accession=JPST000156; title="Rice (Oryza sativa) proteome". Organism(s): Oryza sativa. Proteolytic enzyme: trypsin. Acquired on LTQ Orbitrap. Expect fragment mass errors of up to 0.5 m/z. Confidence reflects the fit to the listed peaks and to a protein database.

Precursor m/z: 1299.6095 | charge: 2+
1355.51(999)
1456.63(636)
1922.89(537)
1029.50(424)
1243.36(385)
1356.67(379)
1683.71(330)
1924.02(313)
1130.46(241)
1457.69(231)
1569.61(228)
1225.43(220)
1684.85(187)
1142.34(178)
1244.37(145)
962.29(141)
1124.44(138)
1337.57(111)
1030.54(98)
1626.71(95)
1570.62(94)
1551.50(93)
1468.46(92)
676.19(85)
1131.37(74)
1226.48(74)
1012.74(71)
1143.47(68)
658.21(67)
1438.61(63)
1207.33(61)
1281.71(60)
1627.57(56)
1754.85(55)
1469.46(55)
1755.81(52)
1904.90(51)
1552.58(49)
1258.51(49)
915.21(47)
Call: MADADATPAAGGITPGATPSGAWDATPK (confidence 90%)
Chemical formula: C111H172N30O40S
Theoretical neutral mass: 2597.2068 Da
Precursor mass error: -0.9 ppm
Measured neutral mass: 2597.204 Da
Order taken from the database: M1-A6, P8-A9, G12-I13, G16-A17, P19-K28
Fragment matches: y14 at 1355.51; y15 at 1456.63; y21 at 1922.89; y10 at 1029.50; b14 at 1243.36; y14 13C at 1356.67; y18 at 1683.71; y21 13C at 1924.02; y11 at 1130.46; y15 13C at 1457.69; b18 or y16 at 1569.61; b14-H2O at 1225.43; y18 13C at 1684.85; b13 at 1142.34; b14 13C at 1244.37; y21^2 at 962.29; b13-H2O at 1124.44; y14-H2O at 1337.57; y10 13C at 1030.54; y17 at 1626.71; b17 at 1468.46; b7 at 676.19; y11 13C at 1131.37; y22^2 at 1012.74; b13 13C at 1143.47; b7-H2O at 658.21; y15-H2O at 1438.61; y17 13C at 1627.57; y19 at 1754.85; b17 13C at 1469.46; y19 13C at 1755.81; y21-H2O at 1904.90; y13 at 1258.51; b10 at 915.21